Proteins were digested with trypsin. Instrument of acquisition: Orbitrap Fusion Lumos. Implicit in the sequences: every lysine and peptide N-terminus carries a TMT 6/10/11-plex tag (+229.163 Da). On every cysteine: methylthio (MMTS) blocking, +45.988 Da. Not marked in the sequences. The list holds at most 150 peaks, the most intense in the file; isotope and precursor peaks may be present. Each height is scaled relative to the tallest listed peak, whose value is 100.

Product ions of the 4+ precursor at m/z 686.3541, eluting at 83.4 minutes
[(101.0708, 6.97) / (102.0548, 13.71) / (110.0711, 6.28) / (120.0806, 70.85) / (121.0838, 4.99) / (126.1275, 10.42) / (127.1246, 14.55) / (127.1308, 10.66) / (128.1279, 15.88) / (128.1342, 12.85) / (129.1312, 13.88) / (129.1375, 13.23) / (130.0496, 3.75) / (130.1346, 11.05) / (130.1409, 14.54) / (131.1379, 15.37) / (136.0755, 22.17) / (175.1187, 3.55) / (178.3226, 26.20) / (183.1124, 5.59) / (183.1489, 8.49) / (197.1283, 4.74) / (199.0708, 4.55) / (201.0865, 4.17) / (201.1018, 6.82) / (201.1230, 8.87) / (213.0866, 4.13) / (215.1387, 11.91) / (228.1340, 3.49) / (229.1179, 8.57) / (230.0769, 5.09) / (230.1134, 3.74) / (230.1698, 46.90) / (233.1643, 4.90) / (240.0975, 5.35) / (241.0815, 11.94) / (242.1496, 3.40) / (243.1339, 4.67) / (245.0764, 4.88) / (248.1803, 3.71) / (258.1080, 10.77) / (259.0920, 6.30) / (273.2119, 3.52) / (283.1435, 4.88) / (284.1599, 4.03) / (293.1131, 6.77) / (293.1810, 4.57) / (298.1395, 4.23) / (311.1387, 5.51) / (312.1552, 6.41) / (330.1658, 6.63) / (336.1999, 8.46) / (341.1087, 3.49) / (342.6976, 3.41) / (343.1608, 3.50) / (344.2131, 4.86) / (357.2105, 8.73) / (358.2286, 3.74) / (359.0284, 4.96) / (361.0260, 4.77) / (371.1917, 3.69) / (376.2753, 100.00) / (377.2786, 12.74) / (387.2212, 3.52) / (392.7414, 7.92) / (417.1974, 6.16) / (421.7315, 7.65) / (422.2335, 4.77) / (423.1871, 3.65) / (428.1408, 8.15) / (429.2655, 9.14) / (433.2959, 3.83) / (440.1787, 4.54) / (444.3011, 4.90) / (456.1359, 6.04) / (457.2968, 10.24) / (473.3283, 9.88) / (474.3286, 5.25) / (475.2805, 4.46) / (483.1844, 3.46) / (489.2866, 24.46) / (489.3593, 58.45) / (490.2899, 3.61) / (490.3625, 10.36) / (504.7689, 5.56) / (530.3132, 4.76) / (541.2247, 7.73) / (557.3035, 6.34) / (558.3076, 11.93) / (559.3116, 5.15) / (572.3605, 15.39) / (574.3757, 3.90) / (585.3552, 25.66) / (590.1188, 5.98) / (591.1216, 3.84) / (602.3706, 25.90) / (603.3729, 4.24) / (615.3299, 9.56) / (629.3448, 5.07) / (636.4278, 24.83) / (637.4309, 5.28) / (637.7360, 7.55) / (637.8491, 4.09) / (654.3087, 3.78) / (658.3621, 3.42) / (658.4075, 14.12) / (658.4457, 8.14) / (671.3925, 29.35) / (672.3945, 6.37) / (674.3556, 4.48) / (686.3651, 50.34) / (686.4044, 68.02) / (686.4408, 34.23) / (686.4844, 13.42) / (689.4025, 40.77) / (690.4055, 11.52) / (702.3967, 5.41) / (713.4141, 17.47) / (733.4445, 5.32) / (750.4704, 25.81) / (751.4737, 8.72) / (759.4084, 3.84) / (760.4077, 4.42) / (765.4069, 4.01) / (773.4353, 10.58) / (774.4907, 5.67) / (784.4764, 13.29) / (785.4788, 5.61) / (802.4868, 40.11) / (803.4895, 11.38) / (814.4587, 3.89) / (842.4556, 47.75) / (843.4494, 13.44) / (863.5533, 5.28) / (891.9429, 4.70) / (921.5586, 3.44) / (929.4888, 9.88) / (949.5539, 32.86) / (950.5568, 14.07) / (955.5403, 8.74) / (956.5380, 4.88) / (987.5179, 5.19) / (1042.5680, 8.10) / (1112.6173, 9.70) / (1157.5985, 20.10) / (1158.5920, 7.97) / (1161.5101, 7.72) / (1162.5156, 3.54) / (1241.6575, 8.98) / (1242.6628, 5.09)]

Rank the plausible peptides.
STAISLFYELS[Phospho]ENDLNFIK
Match confidence: very high, 98%

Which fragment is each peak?
102.0548 [imm E], 120.0806 [imm F], 121.0838 [imm F iso1], 126.1275 [reporter ion], 127.1246 [reporter ion], 127.1308 [reporter ion], 128.1279 [reporter ion], 128.1342 [reporter ion], 129.1312 [reporter ion], 129.1375 [reporter ion], 130.1346 [reporter ion], 130.1409 [reporter ion], 131.1379 [reporter ion], 136.0755 [imm Y], 183.1124 [IS-H2O internal], 201.1230 [IS internal], 215.1387 [EL-CO internal], 228.1340 [LN internal], 229.1179 [DL internal], 230.0769 [ND internal], 230.1698 [tag ion], 243.1339 [EL internal], 283.1435 [FY-CO internal], 293.1131 [YE internal], 311.1387 [FY internal], 343.1608 [NDL internal], 376.2753 [y1], 377.2786 [y1 iso1], 440.1787 [FYE internal], 489.2866 [b3], 489.3593 [y2], 490.2899 [b3 iso1], 490.3625 [y2 iso1], 574.3757 [a4], 602.3706 [b4], 603.3729 [b4 iso1], 636.4278 [y3], 637.4309 [y3 iso1], 671.3925 [b5-H2O], 672.3945 [b5-H2O iso1], 689.4025 [b5], 690.4055 [b5 iso1], 733.4445 [y4-NH3], 750.4704 [y4], 751.4737 [y4 iso1], 774.4907 [a6], 784.4764 [b6-H2O], 785.4788 [b6-H2O iso1], 802.4868 [b6], 803.4895 [b6 iso1], 863.5533 [y5], 921.5586 [a7], 949.5539 [b7], 950.5568 [b7 iso1], 1112.6173 [b8], 1241.6575 [b9], 1242.6628 [b9 iso1]

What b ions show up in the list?
b3, b4, b5, b6, b7, b8 and b9.

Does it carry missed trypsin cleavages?
Zero missed sites.